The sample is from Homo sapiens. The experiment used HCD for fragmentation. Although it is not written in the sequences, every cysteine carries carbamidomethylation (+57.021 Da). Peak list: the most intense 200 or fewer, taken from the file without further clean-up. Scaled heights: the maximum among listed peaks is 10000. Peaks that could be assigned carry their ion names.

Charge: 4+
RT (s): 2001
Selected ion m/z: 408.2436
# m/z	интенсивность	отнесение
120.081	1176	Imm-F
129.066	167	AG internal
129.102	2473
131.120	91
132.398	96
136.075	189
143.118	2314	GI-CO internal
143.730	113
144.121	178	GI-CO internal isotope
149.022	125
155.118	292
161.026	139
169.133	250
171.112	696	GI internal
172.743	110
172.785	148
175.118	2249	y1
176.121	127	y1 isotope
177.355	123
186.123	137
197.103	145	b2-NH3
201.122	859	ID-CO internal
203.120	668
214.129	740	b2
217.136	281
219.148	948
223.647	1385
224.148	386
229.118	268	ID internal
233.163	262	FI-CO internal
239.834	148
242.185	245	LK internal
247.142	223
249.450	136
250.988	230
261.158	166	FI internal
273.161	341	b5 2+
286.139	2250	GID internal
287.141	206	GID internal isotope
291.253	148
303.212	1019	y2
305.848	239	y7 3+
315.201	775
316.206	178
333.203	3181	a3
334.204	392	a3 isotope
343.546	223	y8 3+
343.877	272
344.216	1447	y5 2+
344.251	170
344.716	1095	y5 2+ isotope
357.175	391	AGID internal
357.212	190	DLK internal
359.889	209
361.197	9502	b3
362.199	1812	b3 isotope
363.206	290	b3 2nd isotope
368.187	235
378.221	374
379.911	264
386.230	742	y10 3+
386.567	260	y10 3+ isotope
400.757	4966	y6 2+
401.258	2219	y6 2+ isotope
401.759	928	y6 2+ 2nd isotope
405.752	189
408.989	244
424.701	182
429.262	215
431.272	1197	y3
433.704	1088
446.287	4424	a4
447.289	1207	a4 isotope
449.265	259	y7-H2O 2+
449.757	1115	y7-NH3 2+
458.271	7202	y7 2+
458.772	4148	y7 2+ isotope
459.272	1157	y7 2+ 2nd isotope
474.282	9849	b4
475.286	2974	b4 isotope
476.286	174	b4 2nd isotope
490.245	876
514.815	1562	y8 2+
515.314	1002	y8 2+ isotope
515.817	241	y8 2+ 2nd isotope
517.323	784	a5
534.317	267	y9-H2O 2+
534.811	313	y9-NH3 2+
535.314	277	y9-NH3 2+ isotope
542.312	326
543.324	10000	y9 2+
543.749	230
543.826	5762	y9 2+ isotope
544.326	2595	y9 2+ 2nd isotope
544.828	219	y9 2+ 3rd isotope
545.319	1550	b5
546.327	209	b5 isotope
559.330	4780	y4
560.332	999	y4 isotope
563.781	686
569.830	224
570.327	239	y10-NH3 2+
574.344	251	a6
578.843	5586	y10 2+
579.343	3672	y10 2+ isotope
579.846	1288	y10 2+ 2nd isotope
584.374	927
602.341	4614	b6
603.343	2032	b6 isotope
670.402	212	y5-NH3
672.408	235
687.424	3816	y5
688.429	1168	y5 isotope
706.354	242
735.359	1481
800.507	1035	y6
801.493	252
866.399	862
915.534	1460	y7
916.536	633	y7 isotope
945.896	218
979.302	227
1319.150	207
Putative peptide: RGFIAGIDLKQQKR (0.99)
Chemical formula: C72H124N24O19; Error: -1.3 ppm; Protein: Probable ATP-dependent RNA helicase DDX23 (DDX23, Q9BUQ8); Location: 301-314; Neutral mass: 1628.945 Da